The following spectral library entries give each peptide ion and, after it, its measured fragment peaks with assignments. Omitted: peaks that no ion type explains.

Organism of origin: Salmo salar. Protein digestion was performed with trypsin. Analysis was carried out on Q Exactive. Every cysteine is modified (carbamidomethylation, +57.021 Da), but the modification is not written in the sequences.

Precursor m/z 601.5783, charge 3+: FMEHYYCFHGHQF
166.086 30 y1
251.121 100 a2
276.134 71 y2-H2O
323.146 18 internal GHQ
332.146 7 internal HGH
398.148 34 internal MEH
412.162 17 internal EHY-H2O
430.171 29 internal EHY
471.198 28 y4-NH3
488.228 24 y4
517.224 15 a4
545.220 18 b4
593.238 13 internal EHYY
625.283 22 y5
680.281 20 a5
690.274 14 b5-H2O
708.277 25 b5
755.314 15 y6-NH3
828.317 17 y12 2+
871.345 20 b6
915.356 7 y7-NH3
932.379 16 y7
1031.372 16 b7
1078.415 16 y8-NH3
1095.433 26 y8
1178.436 4 b8
1241.494 11 y9-NH3
1258.517 12 y9
1372.538 12 b10
Match confidence: firm, 99%

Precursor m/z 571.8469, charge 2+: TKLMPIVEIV
231.171 72 y2
310.212 61 internal PIV
325.223 28 b3-H2O
343.237 26 b3
439.255 100 internal PIVE
474.275 78 b4
552.338 21 internal PIVEI
684.411 70 b6
783.482 57 b7
884.528 16 a8
912.524 94 b8
1025.609 6 b9
Match confidence: firm, 99%

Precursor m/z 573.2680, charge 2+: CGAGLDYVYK
218.059 94 b2
286.140 51 internal GLD
289.096 88 b3
310.176 100 y2
378.165 18 internal DYV
409.246 30 y3
449.199 18 internal GLDY
556.221 17 b6-H2O
687.339 57 y5
800.417 16 y6
857.439 64 y7
928.473 34 y8
985.493 23 y9
Match confidence: firm, 99%

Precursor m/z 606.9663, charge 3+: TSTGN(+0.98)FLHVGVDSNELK
161.092 68 a2
171.076 21 b2-H2O
189.087 35 b2
202.082 7 internal SN
251.149 15 internal LH
260.197 26 y2
272.124 12 b3-H2O
331.125 9 internal SNE
350.218 6 internal LHV
371.228 7 y3-H2O
398.219 10 internal FLH
446.150 6 internal DSNE
503.281 6 y4
508.249 8 b10 2+
513.244 6 internal N(+0.98)FLH
549.284 26 y10 2+
590.313 32 y5
679.358 10 y12 2+
705.343 24 y6
736.871 9 y13 2+
765.380 15 y14 2+
804.412 9 y7
815.907 8 y15 2+
861.430 100 y8
960.499 52 y9
1080.539 2 y10-NH3
1097.558 24 y10
1210.634 5 y11
1211.643 8 y11 M+1
Match confidence: firm, 99%